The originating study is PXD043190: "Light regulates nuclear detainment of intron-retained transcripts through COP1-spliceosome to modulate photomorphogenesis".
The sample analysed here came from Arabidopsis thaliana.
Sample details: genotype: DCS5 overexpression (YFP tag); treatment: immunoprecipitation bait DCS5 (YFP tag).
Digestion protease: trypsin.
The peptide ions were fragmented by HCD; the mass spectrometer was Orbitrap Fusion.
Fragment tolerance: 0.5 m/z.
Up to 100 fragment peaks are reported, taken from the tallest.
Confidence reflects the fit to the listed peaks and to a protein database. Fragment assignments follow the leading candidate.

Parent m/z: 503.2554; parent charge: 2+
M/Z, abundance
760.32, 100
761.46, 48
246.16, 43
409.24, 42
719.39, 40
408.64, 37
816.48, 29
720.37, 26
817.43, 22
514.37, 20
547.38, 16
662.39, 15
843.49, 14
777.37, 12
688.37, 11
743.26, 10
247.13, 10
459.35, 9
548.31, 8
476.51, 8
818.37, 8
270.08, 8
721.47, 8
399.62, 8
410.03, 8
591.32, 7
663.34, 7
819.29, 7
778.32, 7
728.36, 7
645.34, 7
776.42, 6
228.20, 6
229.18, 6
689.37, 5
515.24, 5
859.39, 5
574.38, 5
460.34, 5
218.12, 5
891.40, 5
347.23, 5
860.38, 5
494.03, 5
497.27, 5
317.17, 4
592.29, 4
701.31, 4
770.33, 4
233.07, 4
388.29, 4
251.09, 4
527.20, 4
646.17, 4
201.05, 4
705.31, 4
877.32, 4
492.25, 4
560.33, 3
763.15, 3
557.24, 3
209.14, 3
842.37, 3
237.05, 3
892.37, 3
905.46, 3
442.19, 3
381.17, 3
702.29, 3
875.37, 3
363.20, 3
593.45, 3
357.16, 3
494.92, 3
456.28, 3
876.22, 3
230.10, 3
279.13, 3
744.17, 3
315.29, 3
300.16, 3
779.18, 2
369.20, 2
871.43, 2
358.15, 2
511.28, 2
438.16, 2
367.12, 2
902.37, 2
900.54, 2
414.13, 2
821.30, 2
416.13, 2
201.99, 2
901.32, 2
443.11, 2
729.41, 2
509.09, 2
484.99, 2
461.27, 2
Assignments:
- 574.38: y5
- 645.34: y6
- 891.40: y8
- 560.33: b5
- 859.39: b8
- 414.13: b4-H2O
- 743.26: b7-NH3
- 842.37: b8-NH3
- 218.12: a2
- 246.16: y2 or b2
- 760.32: y7 or b7
- 646.17: y6 13C
- 744.17: b7-NH3 13C
- 892.37: y8 13C
ID: NMDAQSLVK
Probability correct: 0.80
Could also be: RLEDMDVK (0.10)
More than one sequence is compatible with the scan.